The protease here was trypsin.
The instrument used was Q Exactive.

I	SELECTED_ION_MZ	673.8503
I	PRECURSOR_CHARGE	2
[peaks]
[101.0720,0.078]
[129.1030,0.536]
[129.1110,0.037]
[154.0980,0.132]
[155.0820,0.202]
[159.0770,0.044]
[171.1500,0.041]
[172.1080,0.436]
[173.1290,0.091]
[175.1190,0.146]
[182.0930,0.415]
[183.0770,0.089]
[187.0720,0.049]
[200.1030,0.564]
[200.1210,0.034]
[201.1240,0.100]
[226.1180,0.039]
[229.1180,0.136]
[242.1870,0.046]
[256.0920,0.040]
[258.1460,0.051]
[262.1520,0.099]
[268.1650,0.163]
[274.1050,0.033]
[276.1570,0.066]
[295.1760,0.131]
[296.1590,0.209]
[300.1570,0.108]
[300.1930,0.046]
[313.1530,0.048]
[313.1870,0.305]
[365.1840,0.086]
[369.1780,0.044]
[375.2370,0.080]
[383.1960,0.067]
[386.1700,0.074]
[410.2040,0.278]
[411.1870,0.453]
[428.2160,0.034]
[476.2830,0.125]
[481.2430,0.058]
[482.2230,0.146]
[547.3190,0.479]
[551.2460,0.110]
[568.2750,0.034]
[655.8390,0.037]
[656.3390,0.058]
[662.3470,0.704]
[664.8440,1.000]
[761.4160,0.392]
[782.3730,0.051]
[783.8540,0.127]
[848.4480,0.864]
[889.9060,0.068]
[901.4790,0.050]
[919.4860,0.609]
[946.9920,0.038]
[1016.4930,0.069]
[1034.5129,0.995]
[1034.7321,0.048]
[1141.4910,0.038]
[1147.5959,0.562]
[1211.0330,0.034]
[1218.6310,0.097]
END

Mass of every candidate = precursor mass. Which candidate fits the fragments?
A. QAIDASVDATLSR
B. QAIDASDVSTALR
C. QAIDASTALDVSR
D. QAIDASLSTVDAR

A - QAIDASVDATLSR. Per candidate, the matched b and y ions number 15 for A, 11 for B, 11 for C and 10 for D.

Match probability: 99%
Annotated peaks:
* 175.1190 = y1
* 262.1520 = y2
* 375.2370 = y3
* 476.2830 = y4
* 547.3190 = y5
* 662.3470 = y6
* 761.4160 = y7
* 848.4480 = y8
* 919.4860 = y9
* 1034.5129 = y10
* 1147.5959 = y11
* 1218.6310 = y12
* 200.1030 = b2
* 313.1870 = b3
* 428.2160 = b4
* 901.4790 = y9-H2O
* 1016.4930 = y10-H2O
* 182.0930 = b2-H2O
* 183.0770 = b2-NH3
* 295.1760 = b3-H2O
* 296.1590 = b3-NH3
* 410.2040 = b4-H2O
* 411.1870 = b4-NH3
* 481.2430 = b5-H2O
* 482.2230 = b5-NH3
* 568.2750 = b6-H2O
* 782.3730 = b8-H2O
* 101.0720 = a1
* 172.1080 = a2
* 664.8440 = p-H2O++
* 159.0770 = internal-AS
* 173.1290 = internal-LS-CO
* 187.0720 = internal-DA
* 201.1240 = internal-LS
* 229.1180 = internal-ID
* 256.0920 = internal-DAS-H2O
* 258.1460 = internal-ASV
* 274.1050 = internal-DAS
* 300.1570 = internal-AID